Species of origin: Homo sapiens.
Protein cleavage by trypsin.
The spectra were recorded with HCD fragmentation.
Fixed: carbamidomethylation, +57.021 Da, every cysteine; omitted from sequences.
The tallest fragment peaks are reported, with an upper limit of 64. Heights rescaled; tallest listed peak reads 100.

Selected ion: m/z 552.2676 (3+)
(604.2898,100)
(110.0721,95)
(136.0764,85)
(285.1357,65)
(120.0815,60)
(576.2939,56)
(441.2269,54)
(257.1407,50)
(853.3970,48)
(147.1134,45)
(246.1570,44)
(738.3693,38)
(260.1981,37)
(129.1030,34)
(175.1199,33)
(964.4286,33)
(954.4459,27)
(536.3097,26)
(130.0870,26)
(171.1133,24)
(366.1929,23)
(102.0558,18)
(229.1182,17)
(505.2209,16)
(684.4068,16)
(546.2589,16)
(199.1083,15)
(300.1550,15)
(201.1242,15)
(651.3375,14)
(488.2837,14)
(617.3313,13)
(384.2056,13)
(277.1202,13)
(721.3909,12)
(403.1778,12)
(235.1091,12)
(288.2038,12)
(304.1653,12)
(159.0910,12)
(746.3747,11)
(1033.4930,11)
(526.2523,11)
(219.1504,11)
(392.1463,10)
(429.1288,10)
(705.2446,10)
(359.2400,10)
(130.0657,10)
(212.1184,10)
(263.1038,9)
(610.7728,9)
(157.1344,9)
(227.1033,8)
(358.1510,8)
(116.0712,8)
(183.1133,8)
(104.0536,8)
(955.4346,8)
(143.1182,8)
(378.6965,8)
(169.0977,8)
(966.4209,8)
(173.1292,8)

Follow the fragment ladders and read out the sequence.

Precursor m/z 552.2676 at 3+ works out to 1653.781 Da neutral mass.

The y series is read from the C-terminus and starts from water plus a proton (19.018):
y1 147.1134: +128.0956 = K
y2 260.1981: +113.0847 = L/I
y4 536.3097: +276.1116 = perhaps E + F (order unknown)
y5 651.3375: +115.0278 = D
y6 738.3693: +87.0318 = S
y7 853.3970: +115.0277 = maybe D
y8 954.4459: +101.0489 = T
Going from the last y ion to the whole peptide (MH+): 700.34 = a stretch of undetermined residues

The b series is read from the N-terminus and starts from a proton (1.007):
b2 285.1357: +284.1284 = perhaps F + H (order unknown)
b3 384.2056: +99.0699 = V
b4 441.2269: +57.0213 = G
b5 604.2898: +163.0629 = Y

From b 604.2898, y 954.4459 and the neutral mass: 97.06 = P

Putting the steps together: <284.1284>VGYPT<115.0277>SD<276.1116>LK. This is not a full sequence. Read L as L or I.

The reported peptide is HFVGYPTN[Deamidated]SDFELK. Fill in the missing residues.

284.1284 = HF (calculated 284.127)
115.0277 = N[Deamidated] (calculated 115.027)
276.1116 = FE (calculated 276.111)
Calculated mass 1653.767 Da; observed 1653.781 Da.

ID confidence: 0.99
Interpreted peaks: 102.0558: Imm-E, 110.0721: Imm-H, 120.0815: Imm-F, 129.1030: y1-H2O, 130.0870: y1-NH3, 136.0764: Imm-Y, 147.1134: y1, 171.1133: internal PT-CO, 199.1083: internal PT, 235.1091: internal DF-CO, 257.1407: a2, 260.1981: y2, 263.1038: internal DF, 277.1202: internal FE, 285.1357: b2, 304.1653: internal FVG, 366.1929: b3-H2O, 384.2056: b3, 392.1463: internal DFE, 441.2269: b4, 526.2523: y9²⁺, 536.3097: y4, 546.2589: prec-H2O³⁺, 576.2939: a5, 604.2898: b5, 651.3375: y5, 738.3693: y6, 853.3970: y7, 954.4459: y8, 1033.4930: y9-H2O
Likely co-fragmented peptide: APLQELSPAEEEALR/3 at m/z 551.62, with 169.0977: b2, 175.1199: y1, 288.2038: y2, 359.2400: y3, 488.2837: y4, 617.3313: y5, 746.3747: y6